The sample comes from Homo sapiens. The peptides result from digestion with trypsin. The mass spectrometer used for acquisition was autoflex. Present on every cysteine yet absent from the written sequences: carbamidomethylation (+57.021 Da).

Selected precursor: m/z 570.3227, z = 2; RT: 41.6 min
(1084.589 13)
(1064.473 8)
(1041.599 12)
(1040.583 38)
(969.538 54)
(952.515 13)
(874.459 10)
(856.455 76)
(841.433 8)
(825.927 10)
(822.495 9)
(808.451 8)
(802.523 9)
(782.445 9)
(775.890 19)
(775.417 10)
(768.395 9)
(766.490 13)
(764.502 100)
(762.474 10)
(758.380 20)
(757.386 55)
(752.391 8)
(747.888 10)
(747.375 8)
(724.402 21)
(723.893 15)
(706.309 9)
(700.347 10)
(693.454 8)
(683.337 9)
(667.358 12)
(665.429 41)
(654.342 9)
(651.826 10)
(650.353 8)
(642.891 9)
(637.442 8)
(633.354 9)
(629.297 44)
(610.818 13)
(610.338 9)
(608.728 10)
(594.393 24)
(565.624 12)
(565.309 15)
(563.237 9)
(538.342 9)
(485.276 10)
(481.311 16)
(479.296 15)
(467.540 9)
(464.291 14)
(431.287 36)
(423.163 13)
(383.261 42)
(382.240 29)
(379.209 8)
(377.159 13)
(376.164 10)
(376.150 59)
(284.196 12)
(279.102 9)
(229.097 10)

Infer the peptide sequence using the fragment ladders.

With m/z 570.3227 and charge 2+, the precursor has a neutral mass of 1138.631 Da.

The y ladder begins at 19.018 (water plus a proton) and is read from the C-terminus:
y2 279.102: +260.084 = a gap that fits E + M (order open)
y3 376.150: +97.048 = P
y ion 629.297: +253.147 = a gap that fits P + R (order open)
y ion 757.386: +128.089 = K
y ion 856.455: +99.069 = V
y ion 969.538: +113.083 = L/I
y ion 1040.583: +71.045 = A
Last y ion to whole peptide (MH+): 99.06 = V

Beginning at a proton (1.007), read the b ions from the N-terminus:
b ion 284.196: +283.189 = an unresolved gap
b ion 383.261: +99.065 = V
b ion 665.429: +282.168 = an unresolved gap
b ion 764.502: +99.073 = V
Gap from the last b ion to MH+ - H2O: 357.13 = an unresolved gap

Between the cleavages of b 665.429 and y 629.297, by the precursor mass: 154.08 = a gap that fits G + P (order open)

That gives VALVK[gap 154.08]VP[gap 260.084]; these steps do not settle the rest. L stands for leucine or isoleucine, which have the same mass.

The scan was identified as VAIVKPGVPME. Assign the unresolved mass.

- PG: calculated 154.074, observed 154.08
- ME: calculated 260.083, observed 260.084
Whole peptide: calculated 1138.642 Da, measured 1138.631.

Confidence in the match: confident, 99%
Marked peaks:
279.102  y2
284.196  b3
376.150  y3
383.261  b4
431.287  b9++
485.276  y9++
629.297  y6
665.429  b7
757.386  y7
764.502  b8
856.455  y8
952.515  y9-NH3
969.538  y9
1040.583  y10